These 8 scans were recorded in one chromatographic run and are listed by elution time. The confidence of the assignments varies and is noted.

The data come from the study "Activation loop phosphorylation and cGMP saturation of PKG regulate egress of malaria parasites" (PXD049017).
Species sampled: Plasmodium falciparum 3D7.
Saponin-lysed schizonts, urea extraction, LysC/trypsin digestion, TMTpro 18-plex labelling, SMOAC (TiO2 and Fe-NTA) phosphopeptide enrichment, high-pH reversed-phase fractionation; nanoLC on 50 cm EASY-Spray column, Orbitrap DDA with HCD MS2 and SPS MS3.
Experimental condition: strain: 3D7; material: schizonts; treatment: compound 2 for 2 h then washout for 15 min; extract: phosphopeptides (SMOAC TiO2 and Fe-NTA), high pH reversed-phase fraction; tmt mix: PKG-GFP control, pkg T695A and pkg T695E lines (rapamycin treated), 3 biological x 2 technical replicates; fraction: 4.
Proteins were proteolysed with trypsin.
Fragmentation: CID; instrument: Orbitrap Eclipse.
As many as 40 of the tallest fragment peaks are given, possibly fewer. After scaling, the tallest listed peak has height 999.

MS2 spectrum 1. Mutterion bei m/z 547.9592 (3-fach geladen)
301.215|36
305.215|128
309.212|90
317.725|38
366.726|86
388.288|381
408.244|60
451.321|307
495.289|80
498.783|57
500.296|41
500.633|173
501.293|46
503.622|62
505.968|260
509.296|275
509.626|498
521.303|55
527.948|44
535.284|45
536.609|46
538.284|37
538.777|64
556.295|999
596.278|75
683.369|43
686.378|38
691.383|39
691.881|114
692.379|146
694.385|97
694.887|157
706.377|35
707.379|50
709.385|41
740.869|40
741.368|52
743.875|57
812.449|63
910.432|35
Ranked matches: {"[+304.2071]-RRDT[+79.9663]YDK[+304.2071]": "75%", "[+304.2071]-RRDTY[+79.9663]DK[+304.2071]": "15%"}
These differ only in where the modification sits.
Protein: Serine/arginine-rich splicing factor 1 (PF3D7_0517300, Q8I3T5)
Peaks accounted for for the first candidate:
  451.321 y(1)
  305.215 whole tag
  309.212 b(2)²⁺
  366.726 b(3)²⁺
  596.278 b(6)²⁺
  812.449 y(4)-H3PO4
  408.244 b(4)-H3PO4²⁺
  910.432 y(4)

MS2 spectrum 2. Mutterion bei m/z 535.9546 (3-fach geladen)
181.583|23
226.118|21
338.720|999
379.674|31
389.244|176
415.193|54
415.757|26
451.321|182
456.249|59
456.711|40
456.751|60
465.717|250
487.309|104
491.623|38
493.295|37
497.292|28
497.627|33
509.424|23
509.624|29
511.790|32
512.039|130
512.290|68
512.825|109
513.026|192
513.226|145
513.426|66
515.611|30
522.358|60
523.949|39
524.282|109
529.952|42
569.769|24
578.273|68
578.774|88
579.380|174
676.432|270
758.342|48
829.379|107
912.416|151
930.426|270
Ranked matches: {"[+304.2071]-S[+79.9663]TNAATPGAK[+304.2071]": "60%", "[+304.2071]-ST[+79.9663]NAATPGAK[+304.2071]": "40%"}
These differ only in where the modification sits.
Protein: Knob-associated histidine-rich protein (PF3D7_0202000, Q9TY99)
Peaks accounted for for the first candidate:
  338.720 y(4)²⁺
  676.432 y(4)
  930.426 b(6)
  451.321 y(1)
  389.244 y(5)²⁺
  579.380 y(3)
  912.416 b(6)-H2O
  829.379 b(5)
  522.358 y(2)
  758.342 b(4)
  529.952 parent-H2O³⁺
  415.757 y(6)-H2O²⁺
  226.118 int(PGA)

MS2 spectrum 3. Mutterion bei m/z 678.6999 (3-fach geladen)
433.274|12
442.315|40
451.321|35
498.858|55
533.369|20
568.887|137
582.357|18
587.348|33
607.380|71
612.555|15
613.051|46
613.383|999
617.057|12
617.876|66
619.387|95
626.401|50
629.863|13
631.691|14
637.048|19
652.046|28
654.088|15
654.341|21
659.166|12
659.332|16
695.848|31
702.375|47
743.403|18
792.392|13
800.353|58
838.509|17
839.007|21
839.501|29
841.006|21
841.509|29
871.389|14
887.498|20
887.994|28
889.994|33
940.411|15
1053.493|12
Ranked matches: {"[+304.2071]-QAT[+79.9663]DAS[+79.9663]IK[+304.2071]K[+304.2071]": "99%"}
Mods: a TMTpro tag on the N-terminus, phosphorylation on T3, phosphorylation on S6, a TMTpro tag on K8 and a TMTpro tag on K9; Monoisotopic mass: 2033.0781 Da; Mass error: -0.1 ppm; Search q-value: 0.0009; Protein: Uncharacterized protein (PF3D7_1115800, Q8IIK7)
Peaks accounted for:
  568.887 y(5)-H3PO4²⁺
  617.876 y(5)²⁺
  800.353 b(4)
  498.858 y(3)²⁺
  626.401 y(6)-H3PO4²⁺
  702.375 b(4)-H3PO4
  442.315 y(2)²⁺
  451.321 y(1)
  587.348 b(3)-H3PO4
  533.369 y(4)-H3PO4²⁺
  582.357 y(4)²⁺
  743.403 b(8)-H3PO4²⁺
  940.411 b(6)-H3PO4
  871.389 b(5)
  792.392 b(8)²⁺
  1053.493 b(7)-H3PO4
  433.274 b(1)

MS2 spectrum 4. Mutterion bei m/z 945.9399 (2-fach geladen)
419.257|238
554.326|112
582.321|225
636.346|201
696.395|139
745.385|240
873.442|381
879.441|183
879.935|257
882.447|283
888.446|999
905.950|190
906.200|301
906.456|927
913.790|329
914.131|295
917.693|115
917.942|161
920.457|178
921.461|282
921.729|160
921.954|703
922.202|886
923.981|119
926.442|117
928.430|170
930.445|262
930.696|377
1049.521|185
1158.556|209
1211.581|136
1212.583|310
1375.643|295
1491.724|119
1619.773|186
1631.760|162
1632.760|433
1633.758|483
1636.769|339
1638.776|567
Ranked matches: {"[+304.2071]-NYYQSQS[+79.9663]SFVQR": "45%", "[+304.2071]-NYYQS[+79.9663]QSSFVQR": "40%"}
These differ only in where the modification sits.
Protein: Rhomboid-like protease (PF3D7_1114100.2, A0A143ZYK6)
Peaks accounted for for the first candidate:
  873.442 b(4)
  745.385 b(3)
  419.257 b(1)
  582.321 b(2)
  636.346 y(5)
  920.457 y(8)-H3PO4
  1211.581 y(10)-H3PO4
  554.326 a(2)

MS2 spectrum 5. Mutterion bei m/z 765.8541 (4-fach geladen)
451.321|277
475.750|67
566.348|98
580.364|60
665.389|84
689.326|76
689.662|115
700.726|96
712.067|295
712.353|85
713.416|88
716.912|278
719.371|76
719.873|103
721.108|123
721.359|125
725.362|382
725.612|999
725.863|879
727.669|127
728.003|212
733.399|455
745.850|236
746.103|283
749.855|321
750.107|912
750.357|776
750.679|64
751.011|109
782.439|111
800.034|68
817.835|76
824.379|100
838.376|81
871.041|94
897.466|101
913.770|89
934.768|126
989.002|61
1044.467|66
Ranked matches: {"[+304.2071]-NEM[+15.9949]EYGYC[+57.0215]EHK[+304.2071]DS[+79.9663]FDK[+304.2071]": "90%"}
Mods: a TMTpro tag on the N-terminus, oxidation on M3, carbamidomethylation on C8, a TMTpro tag on K11, phosphorylation on S13 and a TMTpro tag on K16; Monoisotopic mass: 3059.3864 Da; Mass error: +0.3 ppm; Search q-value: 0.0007; Protein: Nucleotidyltransferase, putative (PF3D7_1332400, A0A5K1K8X2)
Peaks accounted for:
  750.107 parent-CH4SO⁴⁺ M+1
  750.357 parent-CH4SO⁴⁺ M+2
  749.855 parent-CH4SO⁴⁺
  451.321 y(1)
  728.003 b(12)³⁺ M+1
  727.669 b(12)³⁺
  689.662 b(11)³⁺ M+1
  782.439 y(4)-H3PO4
  897.466 y(5)-H3PO4
  824.379 b(4)
  566.348 y(2)
  713.416 y(3)
  665.389 y(6)-H3PO4²⁺
  838.376 y(14)³⁺
  689.326 b(11)³⁺
  1044.467 b(6)

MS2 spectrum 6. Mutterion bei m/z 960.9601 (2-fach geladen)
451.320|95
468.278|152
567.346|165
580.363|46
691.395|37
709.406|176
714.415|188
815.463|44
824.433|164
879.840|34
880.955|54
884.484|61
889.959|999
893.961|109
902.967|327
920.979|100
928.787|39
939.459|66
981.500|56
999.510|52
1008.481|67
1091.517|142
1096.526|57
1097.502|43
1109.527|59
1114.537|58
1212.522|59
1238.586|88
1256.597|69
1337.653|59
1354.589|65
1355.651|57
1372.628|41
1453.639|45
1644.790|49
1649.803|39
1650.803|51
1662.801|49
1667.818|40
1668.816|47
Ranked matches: {"[+304.2071]-YVFTS[+79.9663]DDEEK[+304.2071]": "99%"}
Mods: a TMTpro tag on the N-terminus, phosphorylation on S5 and a TMTpro tag on K10; Monoisotopic mass: 1919.9051 Da; Mass error: +0.3 ppm; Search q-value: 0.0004; Protein: Uncharacterized protein (PF3D7_1448300, Q8IKZ0)
Peaks accounted for:
  714.415 b(3)
  709.406 y(3)
  567.346 b(2)
  824.433 y(4)
  468.278 b(1)
  451.320 y(1)
  1256.597 y(8)-H3PO4
  1008.481 y(6)-H3PO4
  939.459 y(5)
  884.484 b(5)-H3PO4
  1212.522 b(7)
  1109.527 y(7)-H3PO4
  1114.537 b(7)-H3PO4
  999.510 b(6)-H3PO4
  580.363 y(2)
  1453.639 y(9)
  815.463 b(4)
  1372.628 b(9)-H3PO4
  691.395 y(3)-H2O

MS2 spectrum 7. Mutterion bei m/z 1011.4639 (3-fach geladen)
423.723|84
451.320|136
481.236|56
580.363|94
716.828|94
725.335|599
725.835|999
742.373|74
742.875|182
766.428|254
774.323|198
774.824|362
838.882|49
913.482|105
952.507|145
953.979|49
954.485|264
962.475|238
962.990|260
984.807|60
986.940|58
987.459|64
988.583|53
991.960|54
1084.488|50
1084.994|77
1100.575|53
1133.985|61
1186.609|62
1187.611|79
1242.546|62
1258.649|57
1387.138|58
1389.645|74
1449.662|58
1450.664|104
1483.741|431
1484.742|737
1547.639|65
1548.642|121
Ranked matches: {"[+304.2071]-STS[+79.9663]RNDEM[+15.9949]LDPEASFWGEEK[+304.2071]": "45%", "[+304.2071]-ST[+79.9663]SRNDEM[+15.9949]LDPEASFWGEEK[+304.2071]": "25%", "[+304.2071]-S[+79.9663]TSRNDEM[+15.9949]LDPEASFWGEEK[+304.2071]": "15%"}
These differ only in where the modification sits.
Peaks accounted for for the first candidate:
  1484.742 y(10) M+1
  1483.741 y(10)
  766.428 y(4)
  952.507 y(5)
  451.320 y(1)
  580.363 y(2)
  1187.611 y(7) M+1
  1084.994 b(16)-H3PO4²⁺
  742.373 y(10)²⁺
  1186.609 y(7)
  1242.546 b(19)-H3PO4²⁺
  1133.985 b(16)²⁺
  991.960 b(15)-H3PO4²⁺

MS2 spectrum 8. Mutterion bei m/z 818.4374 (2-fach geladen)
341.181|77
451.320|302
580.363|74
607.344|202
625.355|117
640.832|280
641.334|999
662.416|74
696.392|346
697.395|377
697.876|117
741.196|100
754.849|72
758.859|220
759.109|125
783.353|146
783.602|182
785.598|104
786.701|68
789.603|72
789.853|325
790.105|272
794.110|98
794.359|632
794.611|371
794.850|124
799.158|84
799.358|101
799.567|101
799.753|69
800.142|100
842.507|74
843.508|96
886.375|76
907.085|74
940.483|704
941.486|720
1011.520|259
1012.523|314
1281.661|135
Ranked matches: {"[+42.0106]-SLLPTAAPT[+79.9663]PNK[+304.2071]": "90%"}
Mods: acetylation on the N-terminus, phosphorylation on T9 and a TMTpro tag on K12; Monoisotopic mass: 1634.8605 Da; Mass error: -0.2 ppm; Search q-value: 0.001; Protein: U6 snRNA-associated Sm-like protein LSm7, putative (PF3D7_1209200, Q8I5V6)
Peaks accounted for:
  941.486 y(5) M+1
  940.483 y(5)
  696.392 b(7)
  1012.523 y(6) M+1
  451.320 y(1)
  640.832 y(9)²⁺
  1011.520 y(6)
  607.344 b(6)-H2O
  625.355 b(6)
  341.181 int(PTAA)
  662.416 y(3)
  842.507 y(5)-H3PO4